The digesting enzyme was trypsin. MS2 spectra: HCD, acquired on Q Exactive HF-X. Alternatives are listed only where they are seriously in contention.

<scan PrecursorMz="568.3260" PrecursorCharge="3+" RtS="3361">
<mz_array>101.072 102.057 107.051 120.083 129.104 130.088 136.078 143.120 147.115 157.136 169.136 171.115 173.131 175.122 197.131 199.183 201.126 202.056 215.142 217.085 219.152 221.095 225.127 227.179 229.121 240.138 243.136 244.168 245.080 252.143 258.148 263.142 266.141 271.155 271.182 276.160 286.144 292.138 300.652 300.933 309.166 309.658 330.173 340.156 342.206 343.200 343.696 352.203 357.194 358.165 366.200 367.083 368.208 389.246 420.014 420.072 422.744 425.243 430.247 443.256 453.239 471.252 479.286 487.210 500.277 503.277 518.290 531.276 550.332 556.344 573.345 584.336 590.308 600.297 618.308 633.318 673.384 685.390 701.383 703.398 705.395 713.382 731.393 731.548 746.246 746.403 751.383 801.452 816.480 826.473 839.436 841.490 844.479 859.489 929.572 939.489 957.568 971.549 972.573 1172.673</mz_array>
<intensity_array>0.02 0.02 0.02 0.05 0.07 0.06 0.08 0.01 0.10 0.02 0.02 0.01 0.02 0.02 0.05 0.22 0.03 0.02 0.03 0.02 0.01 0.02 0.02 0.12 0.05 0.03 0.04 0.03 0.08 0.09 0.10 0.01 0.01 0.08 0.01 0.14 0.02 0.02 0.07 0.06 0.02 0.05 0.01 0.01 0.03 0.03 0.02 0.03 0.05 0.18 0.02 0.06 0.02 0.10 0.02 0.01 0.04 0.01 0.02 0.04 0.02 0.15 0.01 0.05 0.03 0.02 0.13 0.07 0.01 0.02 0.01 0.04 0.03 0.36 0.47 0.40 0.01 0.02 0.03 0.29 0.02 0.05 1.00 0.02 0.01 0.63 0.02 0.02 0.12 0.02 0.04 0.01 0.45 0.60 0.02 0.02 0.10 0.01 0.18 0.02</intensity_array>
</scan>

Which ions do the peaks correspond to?
| m/z | ion |
|---|---|
| 731.393 | b6 |
| 746.403 | y6 |
| 859.489 | y7 |
| 618.308 | b5 |
| 844.479 | b7 |
| 633.318 | y5 |
| 600.297 | b5-H2O |
| 703.398 | a6 |
| 199.183 | int(II-CO) |
| 972.573 | y8 |
| 358.165 | int(LDE) |
| 471.252 | int(LLDE) |
| 276.160 | y2 |
| 518.290 | y4 |
| 227.179 | int(II) |
| 816.480 | a7 |
| 258.148 | y2-H2O |
| 147.115 | y1 |
| 389.246 | y3 |
| 957.568 | b8 |
| 136.078 | Imm-Y |
| 245.080 | int(DE) |
| 271.155 | b2 |
| 300.652 | b5-H2O 2+ |
| 531.276 | b4 |
| 129.104 | y1-H2O |
| 130.088 | y1-NH3 |
| 713.382 | b6-H2O |
| 229.121 | int(LD) |
| 357.194 | b6-H2O 2+ |
| 487.210 | int(DEIE) |
| 309.658 | b5 2+ |
| 243.136 | int(EI) |
| 422.744 | b7 2+ |
| 584.336 | b10-H2O 2+ |
| 500.277 | y4-H2O |
| 342.206 | int(LLD) |
| 201.126 | int(SI) |
| 590.308 | a5 |
| 215.142 | int(EI-CO) |
| 366.200 | b6 2+ |
| 929.572 | a8 |
| 225.127 | int(EI-H2O) |
| 173.131 | int(SI-CO) |
| 430.247 | y7 2+ |
| 102.057 | Imm-E |
| 503.277 | a4 |
| 368.208 | b3 |
| 826.473 | b7-H2O |
| 217.085 | int(DE-CO) |
| 340.156 | int(LDE-H2O) |
| 266.141 | b4 2+ |
| 479.286 | b8 2+ |

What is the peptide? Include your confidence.
RNPYSIILLDEIEK, probability 0.99

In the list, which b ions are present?
b2, b3, b4, b5, b6, b7 and b8.

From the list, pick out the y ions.
y1, y2, y3, y4, y5, y6, y7 and y8.

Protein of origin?
ATP-dependent Clp protease ATP-binding subunit (CKN69_08040, A0A5F0MEA2, Carnobacterium divergens), residues 537 to 550; the same sequence is also encoded elsewhere (other genes: 2).

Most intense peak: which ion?
m/z 731.393: b6, the first 6 residues (RNPYSI), charge 1+.